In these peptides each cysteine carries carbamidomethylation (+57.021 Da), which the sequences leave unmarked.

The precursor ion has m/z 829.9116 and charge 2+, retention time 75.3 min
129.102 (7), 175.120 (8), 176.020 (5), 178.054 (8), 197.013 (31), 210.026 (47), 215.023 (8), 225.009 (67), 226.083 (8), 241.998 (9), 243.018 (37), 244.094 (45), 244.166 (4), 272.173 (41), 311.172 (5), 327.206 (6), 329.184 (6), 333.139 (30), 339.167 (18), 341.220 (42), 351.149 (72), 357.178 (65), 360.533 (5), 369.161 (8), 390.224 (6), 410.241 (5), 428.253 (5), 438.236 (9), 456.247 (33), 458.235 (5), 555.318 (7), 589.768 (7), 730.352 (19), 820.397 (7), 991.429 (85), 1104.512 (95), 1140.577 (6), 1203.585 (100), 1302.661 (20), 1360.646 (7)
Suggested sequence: ENLVVICTGSQGEPR
Posterior probability: 0.99
Chemical formula: C68H115N21O25S | Intensity explained: 58% | Bond coverage: 9 of 14 | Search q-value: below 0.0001 | Precursor neutral mass: 1657.809 Da
Ion assignments:
- y1+, 175.120
- b2-H2O+, 226.083
- b2+, 244.094
- y2+, 272.173
- internal NLV, 327.206
- a3+, 329.184
- b3-H2O+, 339.167
- b3+, 357.178
- a4+, 428.253
- b4-H2O+, 438.236
- b4+, 456.247
- y4+, 458.235
- b5+, 555.318
- y7+, 730.352
- y9+, 991.429
- y10+, 1104.512
- y11+, 1203.585
- y12+, 1302.661

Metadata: Proteins were cut into peptides with trypsin. Instrument of acquisition: Q Exactive.